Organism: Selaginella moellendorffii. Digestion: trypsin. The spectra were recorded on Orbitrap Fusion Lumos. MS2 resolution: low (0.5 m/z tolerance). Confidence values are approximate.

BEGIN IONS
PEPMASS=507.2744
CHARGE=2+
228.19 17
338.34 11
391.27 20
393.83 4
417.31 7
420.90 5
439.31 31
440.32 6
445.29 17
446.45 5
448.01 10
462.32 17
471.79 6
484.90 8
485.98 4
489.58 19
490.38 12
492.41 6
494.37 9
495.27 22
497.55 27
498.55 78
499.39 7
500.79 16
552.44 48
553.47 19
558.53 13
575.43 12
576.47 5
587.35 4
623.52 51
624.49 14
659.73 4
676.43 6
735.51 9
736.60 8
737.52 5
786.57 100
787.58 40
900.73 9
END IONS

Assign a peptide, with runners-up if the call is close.
LNYALTYR (0.99)

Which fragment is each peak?
228.19 b2
338.34 y2
391.27 b3
393.83 y6^2+
439.31 y3
440.32 y3 isotope
445.29 b4-NH3
446.45 b4-NH3 isotope
462.32 b4
498.55 precursor-H2O^2+
552.44 y4
553.47 y4 isotope
575.43 b5
576.47 b5 isotope
623.52 y5
624.49 y5 isotope
676.43 b6
786.57 y6
787.58 y6 isotope

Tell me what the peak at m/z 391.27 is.
The ion b3 accounts for m/z 391.27: the first 3 residues (LNY), charge 1+.

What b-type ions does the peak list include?
b2, b3, b4, b5 and b6.